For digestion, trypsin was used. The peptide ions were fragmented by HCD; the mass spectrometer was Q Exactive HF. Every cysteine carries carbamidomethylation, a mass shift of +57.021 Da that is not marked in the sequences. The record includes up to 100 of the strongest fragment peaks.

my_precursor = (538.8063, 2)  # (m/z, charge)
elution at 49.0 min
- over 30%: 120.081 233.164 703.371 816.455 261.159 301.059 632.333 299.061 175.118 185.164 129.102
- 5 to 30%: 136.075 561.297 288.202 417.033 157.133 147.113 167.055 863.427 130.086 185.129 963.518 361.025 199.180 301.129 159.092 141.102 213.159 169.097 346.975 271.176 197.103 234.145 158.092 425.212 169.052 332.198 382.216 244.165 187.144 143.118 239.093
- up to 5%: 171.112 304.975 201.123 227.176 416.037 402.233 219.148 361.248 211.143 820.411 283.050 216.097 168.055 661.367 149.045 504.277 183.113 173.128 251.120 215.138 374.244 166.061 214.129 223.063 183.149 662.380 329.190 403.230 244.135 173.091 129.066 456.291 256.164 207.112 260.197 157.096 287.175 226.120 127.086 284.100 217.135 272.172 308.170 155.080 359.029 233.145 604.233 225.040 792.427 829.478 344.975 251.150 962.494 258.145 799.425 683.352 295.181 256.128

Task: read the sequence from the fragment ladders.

Given a precursor m/z of 538.8063 and a charge of 2+, the neutral mass equals 1075.598 Da.

Reading from the C-terminal end, the y series starts at water plus a proton (19.018):
y1 175.118: +156.100 = R
y2 288.202: +113.084 = L/I
y4 504.277: +216.075 = a gap that may be D + T, or E + S (this step gives no order)
y5 561.297: +57.020 = G
y6 632.333: +71.036 = A
y7 703.371: +71.038 = A
y8 816.455: +113.084 = L/I
y9 963.518: +147.063 = F
From the end of the y ladder to the whole peptide (MH+): 113.09 = L/I

b series, N-terminal end first, starting from the mass of a proton (1.007):
b2 261.159: +260.152 = a gap that may be F + L/I (this step gives no order)
b3 374.244: +113.085 = L/I

Result: LFLAAG[216.075 Da]LR, incomplete where a mass is shown. Mass does not tell L from I, so L stands for either.

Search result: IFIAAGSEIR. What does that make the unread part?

216.075 = SE (calculated 216.075)
The whole peptide comes to 1075.603 Da, against 1075.598 measured.

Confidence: very strong
Peak assignments:
120.08  imm F
233.16  a2
703.37  y7
816.46  y8
261.16  b2
632.33  y6
175.12  y1
561.30  y5
288.20  y2
157.13  internal IA-CO
185.13  internal IA
963.52  y9
271.18  y2-NH3
158.09  y1-NH3
332.20  internal FIA
216.10  internal AGS
504.28  y4
374.24  b3
403.23  internal FIAA
129.07  internal AG
256.16  internal IAA
799.43  y8-NH3